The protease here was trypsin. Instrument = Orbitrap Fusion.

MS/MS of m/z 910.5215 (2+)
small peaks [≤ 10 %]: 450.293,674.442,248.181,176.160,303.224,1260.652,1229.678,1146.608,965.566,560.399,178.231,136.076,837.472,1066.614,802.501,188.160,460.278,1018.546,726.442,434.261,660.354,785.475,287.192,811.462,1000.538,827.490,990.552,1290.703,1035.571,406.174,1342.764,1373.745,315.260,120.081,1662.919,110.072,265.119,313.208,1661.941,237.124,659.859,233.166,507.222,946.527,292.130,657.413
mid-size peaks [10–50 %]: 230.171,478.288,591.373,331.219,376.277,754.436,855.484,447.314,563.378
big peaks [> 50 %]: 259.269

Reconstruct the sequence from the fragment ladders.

Given a precursor m/z of 910.5215 and a charge of 2+, the neutral mass equals 1819.028 Da.

y series, read from the C-terminus, starting from water plus a proton (19.018):
y1 376.277: +357.259 = K(+229.16)
y2 447.314: +71.037 = A
y3 560.399: +113.085 = L/I
y4 674.442: +114.043 = N
y5 802.501: +128.059 = Q
y6 965.566: +163.065 = Y
y7 1066.614: +101.048 = T
y8 1229.678: +163.064 = Y
y9 1342.764: +113.086 = L/I
From: last y ion; to: whole peptide (MH+); difference: 477.27 = possibly F + T, after taking off the terminal +229.16 (order not shown)

b series from the N-terminal end, starting value H+ (1.007):
b1 331.219: +330.212 = T with the terminal +229.16
b2 478.288: +147.069 = F
b3 591.373: +113.085 = L/I
b4 754.436: +163.063 = Y
b5 855.484: +101.048 = T
b6 1018.546: +163.062 = Y
b7 1146.608: +128.062 = Q
b8 1260.652: +114.044 = N
b9 1373.745: +113.093 = L/I
Remainder from the last b ion to MH+ minus water: 428.28 = possibly A + K(+229.16) (order not shown)

With a calculated mass of 1819.029 Da, [TMT6plex]-TFIYTYQNLAK[TMT6plex] is the matched peptide. The steps do not tell L from I, so the letters chosen there are not shown by the ladders.

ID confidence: confident, 99%
Assignments:
ion	m/z
immonium F	120.081
immonium Y	136.076
tag ion	230.171
internal-YT-CO	237.124
internal-YT	265.119
internal-YQ	292.130
a1	303.224
b1	331.219
y1	376.277
internal-YQN	406.174
y2	447.314
a2	450.293
b2-H2O	460.278
b2	478.288
internal-TYQN	507.222
y3	560.399
a3	563.378
b3	591.373
y4-NH3	657.413
y4	674.442
a4	726.442
b4	754.436
y5-NH3	785.475
y5	802.501
a5	827.490
b5-H2O	837.472
b5	855.484
y6	965.566
a6	990.552
b6-H2O	1000.538
b6	1018.546
y7	1066.614
b7	1146.608
y8	1229.678
b8	1260.652
y9	1342.764
b9	1373.745